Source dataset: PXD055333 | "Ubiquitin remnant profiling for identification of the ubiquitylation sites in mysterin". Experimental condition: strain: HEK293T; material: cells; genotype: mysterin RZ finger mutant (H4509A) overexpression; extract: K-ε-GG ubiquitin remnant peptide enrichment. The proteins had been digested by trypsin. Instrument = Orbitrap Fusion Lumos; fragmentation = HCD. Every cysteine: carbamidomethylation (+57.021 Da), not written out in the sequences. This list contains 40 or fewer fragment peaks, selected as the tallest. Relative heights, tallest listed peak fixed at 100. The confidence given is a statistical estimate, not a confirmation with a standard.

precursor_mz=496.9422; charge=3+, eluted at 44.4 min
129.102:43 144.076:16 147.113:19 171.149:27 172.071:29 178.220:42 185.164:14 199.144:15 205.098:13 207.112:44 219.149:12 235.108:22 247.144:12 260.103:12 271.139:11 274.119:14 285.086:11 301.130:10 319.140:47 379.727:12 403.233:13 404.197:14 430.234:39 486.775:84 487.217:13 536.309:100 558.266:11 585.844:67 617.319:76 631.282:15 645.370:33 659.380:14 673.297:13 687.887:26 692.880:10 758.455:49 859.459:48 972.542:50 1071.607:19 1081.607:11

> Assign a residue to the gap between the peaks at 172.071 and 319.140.
Delta = 147.069; match: phenylalanine (F) (residue mass 147.068).

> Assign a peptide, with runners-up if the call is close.
1. NGFVVLK(+114.04)GRPCK - 99%

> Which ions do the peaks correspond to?
147.113 -> y1+ +K, 404.197 -> y3+ +PC, 617.319 -> y5+ +GR, 859.459 -> y6+ +K(+114.04), 430.234 -> y6++, 972.542 -> y7+ +L, 486.775 -> y7++, 1071.607 -> y8+ +V, 536.309 -> y8++, 585.844 -> y9++ +V, 659.380 -> y10++ +F, 687.887 -> y11++ +G, 172.071 -> b2+ +NG, 319.140 -> b3+ +F, 129.102 -> y1-H2O+, 301.130 -> b3-H2O+, 144.076 -> a2+, 171.149 -> VV-CO internal, 199.144 -> VV internal, 205.098 -> GF internal, 219.149 -> FV-CO internal, 247.144 -> FV internal, 403.233 -> GFVV internal